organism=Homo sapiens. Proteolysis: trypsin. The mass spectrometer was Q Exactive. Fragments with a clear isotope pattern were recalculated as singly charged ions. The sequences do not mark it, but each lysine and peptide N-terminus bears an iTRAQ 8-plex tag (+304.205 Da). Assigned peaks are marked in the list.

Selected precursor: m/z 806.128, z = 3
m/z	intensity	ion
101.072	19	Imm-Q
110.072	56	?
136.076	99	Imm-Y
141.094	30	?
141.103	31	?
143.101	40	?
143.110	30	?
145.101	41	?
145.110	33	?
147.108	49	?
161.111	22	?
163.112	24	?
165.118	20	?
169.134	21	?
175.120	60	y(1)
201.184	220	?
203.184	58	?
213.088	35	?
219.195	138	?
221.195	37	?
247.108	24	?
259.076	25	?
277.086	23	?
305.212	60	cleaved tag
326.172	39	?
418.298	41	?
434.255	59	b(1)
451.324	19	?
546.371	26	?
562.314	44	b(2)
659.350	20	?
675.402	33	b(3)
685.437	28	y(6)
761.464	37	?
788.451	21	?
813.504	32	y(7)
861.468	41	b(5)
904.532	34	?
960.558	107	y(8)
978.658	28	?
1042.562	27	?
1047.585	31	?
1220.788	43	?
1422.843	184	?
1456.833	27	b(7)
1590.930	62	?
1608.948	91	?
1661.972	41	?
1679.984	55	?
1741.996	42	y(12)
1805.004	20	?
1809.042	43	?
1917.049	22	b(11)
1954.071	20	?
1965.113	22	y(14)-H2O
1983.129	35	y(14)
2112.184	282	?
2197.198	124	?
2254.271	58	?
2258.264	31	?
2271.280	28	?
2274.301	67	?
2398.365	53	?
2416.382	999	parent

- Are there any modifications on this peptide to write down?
  No.

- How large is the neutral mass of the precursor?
  Using (m/z − 1.00728) × 3, the mass is 2415.362 Da.

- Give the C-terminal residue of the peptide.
  Arginine, R.

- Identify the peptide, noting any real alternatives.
  EQLGEYKFQNALLVR
Match probability: 99%

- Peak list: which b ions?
  b1, b2, b3, b5, b7 and b11.